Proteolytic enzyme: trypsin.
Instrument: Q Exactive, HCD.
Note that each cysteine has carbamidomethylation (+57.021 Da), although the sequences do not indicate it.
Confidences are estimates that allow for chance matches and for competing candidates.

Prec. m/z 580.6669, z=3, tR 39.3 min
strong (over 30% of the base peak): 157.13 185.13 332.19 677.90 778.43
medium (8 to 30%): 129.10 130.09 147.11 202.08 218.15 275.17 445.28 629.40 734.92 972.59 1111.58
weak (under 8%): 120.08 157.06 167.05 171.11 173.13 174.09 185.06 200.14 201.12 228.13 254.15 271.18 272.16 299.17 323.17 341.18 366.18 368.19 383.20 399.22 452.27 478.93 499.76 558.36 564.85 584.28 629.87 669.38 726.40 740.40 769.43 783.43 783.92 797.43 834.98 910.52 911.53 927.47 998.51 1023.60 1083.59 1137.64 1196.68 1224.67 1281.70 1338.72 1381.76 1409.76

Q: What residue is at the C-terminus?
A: Lysine (K).

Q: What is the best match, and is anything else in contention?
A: ALSNPERPFVAILGGAK - 99%

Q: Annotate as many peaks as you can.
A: 120.08 (immonium F) | 129.10 (y1-H2O+) | 130.09 (y1-NH3+) | 147.11 (y1+) | 157.13 (a2+) | 171.11 (internal VA) | 174.09 (internal SN-CO) | 185.13 (b2+) | 200.14 (y2-H2O+) | 201.12 (y2-NH3+) | 202.08 (internal SN) | 218.15 (y2+) | 228.13 (internal LGG) | 254.15 (b3-H2O+) | 272.16 (b3+) | 275.17 (y3+) | 299.17 (internal LGGA) | 332.19 (y4+) | 368.19 (b4-H2O+) | 383.20 (internal PER) | 445.28 (y5+) | 558.36 (y6+) | 564.85 (y11++) | 629.40 (y7+) | 669.38 (y13-NH3++) | 677.90 (y13++) | 726.40 (y14-NH3++) | 734.92 (y14++) | 769.43 (y15-H2O++) | 778.43 (y15++) | 834.98 (y16++) | 972.59 (y10+) | 1083.59 (a10+) | 1111.58 (b10+)

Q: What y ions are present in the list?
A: y1, y2, y3, y4, y5, y6, y7, y10, y11, y13, y14, y15 and y16.